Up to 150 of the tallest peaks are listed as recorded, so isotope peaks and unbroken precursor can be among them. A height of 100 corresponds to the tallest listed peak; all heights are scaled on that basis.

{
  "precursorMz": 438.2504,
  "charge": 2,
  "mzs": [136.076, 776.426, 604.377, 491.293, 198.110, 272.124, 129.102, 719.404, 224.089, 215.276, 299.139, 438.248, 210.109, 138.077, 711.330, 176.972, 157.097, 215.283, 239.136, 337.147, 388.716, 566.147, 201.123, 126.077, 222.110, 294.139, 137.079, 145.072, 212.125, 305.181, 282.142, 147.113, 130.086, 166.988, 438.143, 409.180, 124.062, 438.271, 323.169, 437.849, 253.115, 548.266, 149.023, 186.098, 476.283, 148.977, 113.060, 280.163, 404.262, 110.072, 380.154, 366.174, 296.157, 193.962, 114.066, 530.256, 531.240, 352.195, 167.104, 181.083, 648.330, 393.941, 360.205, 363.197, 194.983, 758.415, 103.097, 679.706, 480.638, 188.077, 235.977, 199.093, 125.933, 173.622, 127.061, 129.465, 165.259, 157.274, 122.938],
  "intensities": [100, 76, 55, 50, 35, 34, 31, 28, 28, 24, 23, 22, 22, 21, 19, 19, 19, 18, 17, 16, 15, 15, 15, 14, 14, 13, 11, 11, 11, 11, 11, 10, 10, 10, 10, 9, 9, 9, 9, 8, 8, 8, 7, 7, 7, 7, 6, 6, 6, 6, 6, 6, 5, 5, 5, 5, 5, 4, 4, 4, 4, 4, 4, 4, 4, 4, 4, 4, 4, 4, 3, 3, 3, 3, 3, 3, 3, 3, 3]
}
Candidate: VGDLSTRK
Confidence: confident, 99%
PTMs: none
Formula: C36H66N12O13
Intensity explained: 34%
Taxon: Synechocystis sp.
Observed mass: 874.486 Da
Residues whose order the peaks leave open: T6-R7
Interpreted peaks: 129.102: a2, 130.086: y1-NH3, 147.113: y1, 157.097: b2, 272.124: b3, 360.205: y6++, 388.716: y7++, 404.262: y3, 438.248: precursor++, 491.293: y4, 604.377: y5, 719.404: y6, 758.415: y7-H2O, 776.426: y7

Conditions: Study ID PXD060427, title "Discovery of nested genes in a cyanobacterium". The biological source of the sample is Synechocystis sp. PCC 6803. The study combined ribosome profiling and deep proteomics to identify nested genes in the cyanobacterium Synechocystis sp. PCC 6803. FLAG-tagged proteins, including nested-gene products and their host-gene products, with sfGFP-FLAG as control, were expressed from a rhamnose-inducible plasmid and subjected to anti-FLAG co-immunoprecipitation in triplicate. Sample conditions: strain: PCC 6803 wild type; material: cells; genotype: wild type carrying rhamnose-inducible FLAG-tagged protein plasmid; medium: CD medium, high-density cultivation; time: 24 h after rhamnose induction; extract: anti-FLAG co-immunoprecipitation eluate. Proteins were digested with trypsin. Spectra from Q Exactive HF. Fragment peaks have been charge-reduced to 1+ wherever their charge could be determined.